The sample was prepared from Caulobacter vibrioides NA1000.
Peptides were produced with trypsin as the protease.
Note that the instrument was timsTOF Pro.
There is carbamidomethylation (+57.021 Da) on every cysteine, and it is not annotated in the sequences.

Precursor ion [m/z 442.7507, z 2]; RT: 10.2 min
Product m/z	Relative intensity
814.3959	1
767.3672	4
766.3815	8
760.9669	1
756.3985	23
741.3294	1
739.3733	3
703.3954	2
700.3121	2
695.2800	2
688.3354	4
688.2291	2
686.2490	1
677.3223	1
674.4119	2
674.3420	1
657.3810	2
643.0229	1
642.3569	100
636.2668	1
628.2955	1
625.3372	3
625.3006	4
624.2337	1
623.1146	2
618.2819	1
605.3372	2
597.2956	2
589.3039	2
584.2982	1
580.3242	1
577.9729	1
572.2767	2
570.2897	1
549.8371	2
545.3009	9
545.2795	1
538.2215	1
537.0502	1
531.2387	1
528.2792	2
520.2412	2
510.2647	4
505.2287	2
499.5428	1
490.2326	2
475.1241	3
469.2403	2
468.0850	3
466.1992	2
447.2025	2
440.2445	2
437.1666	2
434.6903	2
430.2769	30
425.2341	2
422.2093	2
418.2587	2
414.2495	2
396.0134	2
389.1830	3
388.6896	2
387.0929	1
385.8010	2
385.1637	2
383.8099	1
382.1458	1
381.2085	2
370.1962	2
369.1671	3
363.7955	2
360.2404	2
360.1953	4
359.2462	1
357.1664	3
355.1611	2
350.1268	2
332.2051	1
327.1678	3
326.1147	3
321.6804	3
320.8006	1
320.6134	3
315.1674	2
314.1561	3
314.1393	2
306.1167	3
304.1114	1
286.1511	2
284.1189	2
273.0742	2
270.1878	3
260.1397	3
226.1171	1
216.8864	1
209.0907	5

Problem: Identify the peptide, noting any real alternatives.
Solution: KNPDAALR, probability 0.99

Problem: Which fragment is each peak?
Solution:
642.3569  y6
430.2769  y4
756.3985  y7
545.3009  y5
321.6804  y6^2
625.3372  y6-NH3
739.3733  y7-NH3
597.2956  b6
355.1611  int. PDAA
528.2792  y5-NH3
370.1962  y7-NH3^2
359.2462  y3
226.1171  b2-NH3

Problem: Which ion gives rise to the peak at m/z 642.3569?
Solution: The ion observed at m/z 642.3569 is y6. It represents the last 6 residues (PDAALR), charge 1+.